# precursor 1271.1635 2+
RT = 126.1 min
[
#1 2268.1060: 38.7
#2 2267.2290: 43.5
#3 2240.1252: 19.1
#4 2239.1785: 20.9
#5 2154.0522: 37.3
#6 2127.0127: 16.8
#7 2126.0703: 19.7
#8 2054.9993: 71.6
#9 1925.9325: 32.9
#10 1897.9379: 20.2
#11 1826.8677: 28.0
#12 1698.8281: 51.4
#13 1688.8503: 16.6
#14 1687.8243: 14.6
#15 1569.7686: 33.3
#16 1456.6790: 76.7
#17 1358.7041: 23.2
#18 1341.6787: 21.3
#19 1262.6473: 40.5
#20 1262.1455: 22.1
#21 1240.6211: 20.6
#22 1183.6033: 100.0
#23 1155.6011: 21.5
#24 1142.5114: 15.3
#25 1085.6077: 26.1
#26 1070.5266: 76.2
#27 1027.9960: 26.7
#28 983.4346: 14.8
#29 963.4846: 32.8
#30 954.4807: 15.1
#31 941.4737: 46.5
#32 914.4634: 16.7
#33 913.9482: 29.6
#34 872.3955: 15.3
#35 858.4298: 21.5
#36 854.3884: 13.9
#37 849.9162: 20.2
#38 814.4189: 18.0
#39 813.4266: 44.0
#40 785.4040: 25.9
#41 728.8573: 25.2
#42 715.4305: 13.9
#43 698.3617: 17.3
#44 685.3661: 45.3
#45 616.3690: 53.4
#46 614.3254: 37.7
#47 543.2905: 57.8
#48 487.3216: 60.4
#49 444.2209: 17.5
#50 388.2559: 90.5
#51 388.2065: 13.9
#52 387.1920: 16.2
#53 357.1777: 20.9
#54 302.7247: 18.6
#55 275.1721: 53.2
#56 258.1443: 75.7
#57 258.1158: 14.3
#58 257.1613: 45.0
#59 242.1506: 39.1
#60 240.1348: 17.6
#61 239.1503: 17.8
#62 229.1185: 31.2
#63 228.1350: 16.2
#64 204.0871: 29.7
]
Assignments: 275.1721 y2 | 388.2559 y3 | 487.3216 y4 | 616.3690 y5 | 715.4305 y6 | 1085.6077 y9 | 1358.7041 y12 | 444.2209 b4 | 543.2905 b5 | 614.3254 b6 | 685.3661 b7 | 813.4266 b8 | 941.4737 b9 | 1070.5266 b10 | 1183.6033 b11 | 1240.6211 b12 | 1341.6787 b13 | 1456.6790 b14 | 728.8573 b14^2+ | 1569.7686 b15 | 785.4040 b15^2+ | 1698.8281 b16 | 849.9162 b16^2+ | 1826.8677 b17 | 913.9482 b17^2+ | 1925.9325 b18 | 963.4846 b18^2+ | 2054.9993 b19 | 1027.9960 b19^2+ | 2154.0522 b20 | 257.1613 y2-H2O | 258.1443 y2-NH3 | 954.4807 b18-H2O^2+ | 2126.0703 a20 | 1262.1455 parent-H2O^2+ | 1262.6473 parent-NH3^2+ | 228.1350 internal QV | 229.1185 internal DL | 242.1506 internal LQ | 357.1777 internal EQV
Best match: SREAVAAQQEIGTDLEQVEVLQK
Probability correct: 0.99
Mods: none
Calculated mass: 2540.3082 Da
Matched intensity: 77%
Bond coverage: 18 of 22
Source protein: Spectrin alpha chain (spc-1, G4S034)
Taxon: Caenorhabditis elegans

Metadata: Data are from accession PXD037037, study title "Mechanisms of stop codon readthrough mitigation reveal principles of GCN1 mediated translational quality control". The study's record names Caenorhabditis elegans and Homo sapiens. The protein sample was treated with trypsin for digestion. Recorded with HCD fragmentation (instrument: Q Exactive HF).